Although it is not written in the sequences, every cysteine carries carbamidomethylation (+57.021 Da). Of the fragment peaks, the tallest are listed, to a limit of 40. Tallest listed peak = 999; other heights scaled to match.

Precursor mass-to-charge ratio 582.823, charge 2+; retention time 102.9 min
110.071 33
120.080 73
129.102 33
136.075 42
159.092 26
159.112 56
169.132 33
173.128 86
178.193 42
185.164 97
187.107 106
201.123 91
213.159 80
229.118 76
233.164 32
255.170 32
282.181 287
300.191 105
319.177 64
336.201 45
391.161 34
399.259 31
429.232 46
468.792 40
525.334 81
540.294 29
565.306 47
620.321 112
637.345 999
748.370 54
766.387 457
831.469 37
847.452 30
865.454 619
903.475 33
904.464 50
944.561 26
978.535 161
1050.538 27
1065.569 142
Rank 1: VSIVEPGFFR(+14.02), good
Share of listed intensity explained: 86% | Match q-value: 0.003 | Taxon: Homo sapiens
Marked peaks:
110.071 33 ?
120.080 73 imm. F
129.102 33 ?
136.075 42 ?
159.092 26 ?
159.112 56 a2
169.132 33 ?
173.128 86 int SI-CO
178.193 42 ?
185.164 97 int IV-CO
187.107 106 b2
201.123 91 int SI
213.159 80 int IV
229.118 76 int VE
233.164 32 ?
255.170 32 ?
282.181 287 b3-H2O
300.191 105 b3
319.177 64 y5^2
336.201 45 y2
391.161 34 ?
399.259 31 b4
429.232 46 int SIVE
468.792 40 ?
525.334 81 ?
540.294 29 y4
565.306 47 ?
620.321 112 y5-NH3
637.345 999 y5
748.370 54 y6-H2O
766.387 457 y6
831.469 37 ?
847.452 30 y7-H2O
865.454 619 y7
903.475 33 ?
904.464 50 ?
944.561 26 ?
978.535 161 y8
1050.538 27 ?
1065.569 142 y9

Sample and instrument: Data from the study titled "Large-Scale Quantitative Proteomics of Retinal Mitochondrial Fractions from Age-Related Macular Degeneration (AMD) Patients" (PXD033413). Organism(s): Homo sapiens. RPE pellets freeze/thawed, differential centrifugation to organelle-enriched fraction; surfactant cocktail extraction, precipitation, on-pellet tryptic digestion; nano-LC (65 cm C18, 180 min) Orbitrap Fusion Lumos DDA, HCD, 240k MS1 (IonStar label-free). The sample was digested using trypsin. MS instrument: Orbitrap Fusion Lumos.